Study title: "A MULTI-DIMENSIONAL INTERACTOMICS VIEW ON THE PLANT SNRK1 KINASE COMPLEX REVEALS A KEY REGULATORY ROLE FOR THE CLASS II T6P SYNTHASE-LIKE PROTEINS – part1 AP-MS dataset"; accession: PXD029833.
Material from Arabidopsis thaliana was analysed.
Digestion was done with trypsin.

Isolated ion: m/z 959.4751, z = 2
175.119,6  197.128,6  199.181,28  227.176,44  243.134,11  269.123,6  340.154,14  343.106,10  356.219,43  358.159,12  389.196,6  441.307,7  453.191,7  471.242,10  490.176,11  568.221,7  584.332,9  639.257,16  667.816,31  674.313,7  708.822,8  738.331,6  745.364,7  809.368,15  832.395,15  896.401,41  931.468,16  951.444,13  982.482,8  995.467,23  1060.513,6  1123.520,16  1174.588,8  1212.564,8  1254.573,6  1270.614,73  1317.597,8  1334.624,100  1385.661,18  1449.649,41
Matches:
1. LLEIDPNGAVSAVADMM[+15.9949]R - 0.50
2. LLEIDPNGAVSAVADM[+15.9949]MR - 0.45
The site of the modification is ambiguous.
Observed mass: 1916.936 Da
Peak identities for the first candidate: 175.119: y1 | 199.181: a2 | 227.176: b2 | 243.134: internal LE | 269.123: internal PNG | 340.154: internal EID-H2O | 356.219: b3 | 358.159: internal EID | 389.196: y3-CH4SO | 453.191: y3 | 471.242: internal LEID | 568.221: y4 | 584.332: b5 | 639.257: y5 | 667.816: y13^2+ | 738.331: y6 | 745.364: y7-CH4SO | 809.368: y7 | 832.395: y8-CH4SO | 896.401: y8 | 931.468: y9-CH4SO | 995.467: y9 | 1123.520: y11 | 1317.597: y13-NH3 | 1334.624: y13 | 1449.649: y14